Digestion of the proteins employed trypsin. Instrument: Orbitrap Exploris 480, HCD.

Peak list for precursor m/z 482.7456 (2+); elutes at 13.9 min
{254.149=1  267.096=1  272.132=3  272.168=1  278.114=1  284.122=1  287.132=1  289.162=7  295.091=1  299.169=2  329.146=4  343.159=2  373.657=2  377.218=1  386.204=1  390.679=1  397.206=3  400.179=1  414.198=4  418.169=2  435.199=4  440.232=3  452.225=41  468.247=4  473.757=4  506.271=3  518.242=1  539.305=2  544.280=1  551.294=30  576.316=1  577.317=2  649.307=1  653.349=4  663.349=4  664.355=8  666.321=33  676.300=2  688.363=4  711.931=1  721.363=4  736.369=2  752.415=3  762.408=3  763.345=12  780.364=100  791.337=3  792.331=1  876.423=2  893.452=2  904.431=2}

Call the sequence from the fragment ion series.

The precursor, m/z 482.7456 with charge state 2+, has neutral mass 963.477 Da.

y ions read from the C-terminal end; the starting point is water plus a proton (19.018):
y2 289.162: +270.144 = a gap that could be N + R
y3 452.225: +163.063 = Y
y4 551.294: +99.069 = V
y5 666.321: +115.027 = D
y6 780.364: +114.043 = N
y7 893.452: +113.088 = L/I
Going from the last y ion to the whole peptide (MH+): 71.03 = A

b series | from N-terminus | start H+ (1.007):
b 299.169: +298.162 = a stretch that the mass alone does not identify
b 414.198: +115.029 = D

Partial sequence: ALNDVY{270.144}. Any L could be I.

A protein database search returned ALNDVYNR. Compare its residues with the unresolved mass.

270.144: NR, 270.144 by calculation
Whole peptide: calculated 963.477 Da, measured 963.477.

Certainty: very strong
Ion assignments:
272.132 y2-NH3+
278.114 int YN
289.162 y2+
299.169 b3+
329.146 int NDV
343.159 int LND
386.204 a4+
414.198 b4+
435.199 y3-NH3+
452.225 y3+
551.294 y4+
666.321 y5+
780.364 y6+
876.423 y7-NH3+
893.452 y7+